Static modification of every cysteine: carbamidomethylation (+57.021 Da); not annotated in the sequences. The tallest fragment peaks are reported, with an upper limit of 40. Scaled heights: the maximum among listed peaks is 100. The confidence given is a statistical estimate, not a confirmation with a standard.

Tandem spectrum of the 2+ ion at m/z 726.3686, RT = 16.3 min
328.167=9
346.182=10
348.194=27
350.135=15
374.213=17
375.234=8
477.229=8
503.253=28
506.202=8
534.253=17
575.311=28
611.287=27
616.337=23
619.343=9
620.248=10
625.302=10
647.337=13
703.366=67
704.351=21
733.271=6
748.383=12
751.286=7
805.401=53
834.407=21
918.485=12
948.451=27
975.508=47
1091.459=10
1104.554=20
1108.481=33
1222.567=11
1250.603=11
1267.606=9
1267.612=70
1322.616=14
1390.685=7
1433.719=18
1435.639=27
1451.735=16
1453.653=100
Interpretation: AIYEGLTEAEISR (confidence 99%)
PTMs: none
Calculated mass: 1450.7304 Da
Precursor mass error: -5.3 ppm
Backbone bonds with an ion: 8 of 12
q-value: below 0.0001
Protein match: Glutamine amidotransferase class-II (Amuc_0458, B2UNI4)
Protein's organism: Akkermansia muciniphila
Precursor neutral mass: 1450.723 Da
Ion assignments: 348.194 [b3] | 350.135 [internal YEG] | 375.234 [y3] | 477.229 [b4] | 534.253 [b5] | 575.311 [y5] | 619.343 [a6] | 625.302 [y11-H2O^2] | 647.337 [b6] | 704.351 [y6] | 748.383 [b7] | 805.401 [y7] | 918.485 [y8] | 975.508 [y9] | 1104.554 [y10] | 1267.612 [y11] | 1451.735 [precursor]
Another precursor seems to contribute: MTLCNMSIEGAAR, charge 2, m/z 727.33; its peaks: 374.213 [y4] | 503.253 [y5] | 616.337 [y6] | 620.248 [b5] | 703.366 [y7] | 751.286 [b6] | 834.407 [y8] | 948.451 [y9] | 1108.481 [y10] | 1322.616 [y12]

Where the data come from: Sample organism: Akkermansia muciniphila ATCC BAA-835. Experimental condition: strain: ATCC BAA-835; treatment: monoculture; medium: BHI base medium; material: cell pellet; time: 24 h. Enzyme: trypsin. The instrument used was timsTOF Pro.